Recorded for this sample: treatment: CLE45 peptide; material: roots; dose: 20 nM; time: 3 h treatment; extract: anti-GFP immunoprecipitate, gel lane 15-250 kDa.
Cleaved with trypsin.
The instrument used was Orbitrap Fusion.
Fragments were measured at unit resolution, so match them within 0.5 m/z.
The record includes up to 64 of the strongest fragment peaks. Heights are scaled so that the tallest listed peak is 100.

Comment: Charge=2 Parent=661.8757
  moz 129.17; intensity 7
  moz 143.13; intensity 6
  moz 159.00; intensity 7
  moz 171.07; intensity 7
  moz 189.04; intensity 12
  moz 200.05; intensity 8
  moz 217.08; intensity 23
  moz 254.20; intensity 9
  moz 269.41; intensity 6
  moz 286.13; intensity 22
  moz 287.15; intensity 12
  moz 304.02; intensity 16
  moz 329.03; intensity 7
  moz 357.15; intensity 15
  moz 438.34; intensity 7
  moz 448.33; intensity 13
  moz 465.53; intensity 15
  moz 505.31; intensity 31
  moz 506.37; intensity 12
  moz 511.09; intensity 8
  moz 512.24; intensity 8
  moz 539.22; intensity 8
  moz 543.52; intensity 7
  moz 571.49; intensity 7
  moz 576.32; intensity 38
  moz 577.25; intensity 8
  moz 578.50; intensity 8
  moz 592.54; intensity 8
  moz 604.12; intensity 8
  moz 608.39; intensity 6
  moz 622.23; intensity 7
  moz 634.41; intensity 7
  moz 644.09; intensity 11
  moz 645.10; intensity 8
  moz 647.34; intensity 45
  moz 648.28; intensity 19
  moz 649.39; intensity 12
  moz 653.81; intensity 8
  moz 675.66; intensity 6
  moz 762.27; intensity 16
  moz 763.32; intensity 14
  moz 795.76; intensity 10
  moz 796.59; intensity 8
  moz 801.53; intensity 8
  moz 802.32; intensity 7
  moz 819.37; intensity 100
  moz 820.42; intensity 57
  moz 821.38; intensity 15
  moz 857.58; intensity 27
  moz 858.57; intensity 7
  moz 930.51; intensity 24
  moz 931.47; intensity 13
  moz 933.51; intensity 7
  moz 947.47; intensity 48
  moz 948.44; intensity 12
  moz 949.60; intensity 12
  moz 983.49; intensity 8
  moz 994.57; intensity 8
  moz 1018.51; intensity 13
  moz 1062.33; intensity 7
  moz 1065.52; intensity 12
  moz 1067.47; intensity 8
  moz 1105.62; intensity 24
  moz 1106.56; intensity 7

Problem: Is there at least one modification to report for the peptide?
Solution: Modifications to report: none.

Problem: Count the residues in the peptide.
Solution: A total of 13 residues.

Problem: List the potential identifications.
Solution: SLKHPIASDAGVK [high]

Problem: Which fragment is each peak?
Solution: y7 at 647.34; y6 at 576.32; y9 at 857.58; y11-NH3 at 1105.62; y3-NH3 at 286.13; y7+i at 648.28; b4-H2O at 448.33; b9 at 949.60; y6+i at 577.25; b10(2+) at 511.09; y10 at 994.57; y11-NH3+i at 1106.56; y9+i at 858.57; y1-H2O at 129.17; a4 at 438.34

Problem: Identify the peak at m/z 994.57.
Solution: The ion y10 accounts for m/z 994.57: the last 10 residues (HPIASDAGVK), charge 1+.

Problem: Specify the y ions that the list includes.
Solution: y6, y7, y9 and y10.

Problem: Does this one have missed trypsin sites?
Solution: No cut occurred after K3, so the count is 1.

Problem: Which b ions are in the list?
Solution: b9 and b10.